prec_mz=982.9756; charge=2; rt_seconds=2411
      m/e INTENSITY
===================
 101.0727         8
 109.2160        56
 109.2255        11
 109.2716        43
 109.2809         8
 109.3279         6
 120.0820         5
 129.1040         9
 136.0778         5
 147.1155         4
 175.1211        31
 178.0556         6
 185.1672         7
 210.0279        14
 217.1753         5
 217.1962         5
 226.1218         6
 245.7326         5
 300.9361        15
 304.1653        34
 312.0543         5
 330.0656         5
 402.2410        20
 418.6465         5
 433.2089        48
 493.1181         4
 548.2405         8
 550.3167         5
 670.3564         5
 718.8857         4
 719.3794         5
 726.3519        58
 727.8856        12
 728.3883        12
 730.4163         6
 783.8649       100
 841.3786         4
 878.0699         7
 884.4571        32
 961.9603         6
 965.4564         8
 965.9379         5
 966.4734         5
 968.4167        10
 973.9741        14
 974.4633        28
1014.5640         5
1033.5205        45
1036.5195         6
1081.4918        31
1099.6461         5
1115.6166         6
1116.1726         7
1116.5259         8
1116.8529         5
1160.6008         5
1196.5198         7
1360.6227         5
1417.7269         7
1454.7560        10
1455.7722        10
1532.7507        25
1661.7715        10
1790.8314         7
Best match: LVADDRVDIYQEDEER
Confidence: very strong, 99%
Next best: -
Monoisotopic mass: 1963.9123 Da
Share of listed intensity explained: 52%
Bonds covered: 11 of 15
Source protein: HPr kinase/phosphorylase (hprK, A0AB35FYP4)
Protein's organism: Leuconostoc gelidum
Precursor neutral mass: 1963.937 Da
Order taken from the database: L1-A3, I9-Y10, Q11-E12
Marked peaks: imm. Q at 101.0727; imm. Y at 136.0778; y1 at 175.1211; a2 at 185.1672; y2 at 304.1653; y3 at 433.2089; y4 at 548.2405; b6 at 670.3564; y11++ at 726.3519; y12++ at 783.8649; y13++ at 841.3786; b8 at 884.4571; precursor-H2O++ at 973.9741; precursor-NH3++ at 974.4633; y8 at 1081.4918; b10 at 1160.6008; y9 at 1196.5198; b13 at 1532.7507; b14 at 1661.7715; b15 at 1790.8314

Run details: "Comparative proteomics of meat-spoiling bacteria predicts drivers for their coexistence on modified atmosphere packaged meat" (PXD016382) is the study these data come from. Sample conditions: material: bacterial cells; medium: meat simulation medium; time: exponential growth phase. Digested with trypsin. Recorded with HCD fragmentation (instrument: Q Exactive HF-X).